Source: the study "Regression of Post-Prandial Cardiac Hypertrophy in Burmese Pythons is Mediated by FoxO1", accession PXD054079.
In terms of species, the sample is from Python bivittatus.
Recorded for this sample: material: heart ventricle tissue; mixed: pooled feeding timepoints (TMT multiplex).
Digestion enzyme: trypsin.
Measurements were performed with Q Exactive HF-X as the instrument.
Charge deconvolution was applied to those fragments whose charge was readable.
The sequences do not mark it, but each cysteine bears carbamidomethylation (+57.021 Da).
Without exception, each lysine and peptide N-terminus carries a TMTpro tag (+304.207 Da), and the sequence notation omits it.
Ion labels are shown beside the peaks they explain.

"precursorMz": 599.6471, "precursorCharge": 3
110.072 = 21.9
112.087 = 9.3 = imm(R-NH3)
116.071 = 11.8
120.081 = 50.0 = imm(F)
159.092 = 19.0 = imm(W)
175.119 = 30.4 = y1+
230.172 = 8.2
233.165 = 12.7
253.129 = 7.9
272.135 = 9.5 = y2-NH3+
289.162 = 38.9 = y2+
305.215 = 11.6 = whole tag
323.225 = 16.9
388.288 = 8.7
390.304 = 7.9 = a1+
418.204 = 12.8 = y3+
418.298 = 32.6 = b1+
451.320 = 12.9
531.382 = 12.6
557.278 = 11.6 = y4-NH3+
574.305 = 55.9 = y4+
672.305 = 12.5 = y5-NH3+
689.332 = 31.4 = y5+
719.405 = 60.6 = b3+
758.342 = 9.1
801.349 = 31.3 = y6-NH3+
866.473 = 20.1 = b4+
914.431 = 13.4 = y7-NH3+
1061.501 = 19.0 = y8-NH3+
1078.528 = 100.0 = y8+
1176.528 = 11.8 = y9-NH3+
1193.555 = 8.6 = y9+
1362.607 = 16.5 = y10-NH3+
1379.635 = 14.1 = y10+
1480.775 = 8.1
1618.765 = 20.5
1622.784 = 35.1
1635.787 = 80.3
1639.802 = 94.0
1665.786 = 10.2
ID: LWDFIEDRENR - 0.99
Elemental formula: C74[13C]7H122N20[15N]2O24
Mass error: +0.9 ppm
Share of listed intensity explained: 63%
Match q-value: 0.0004
Species: Python bivittatus
Order not shown by the fragments: I5-E6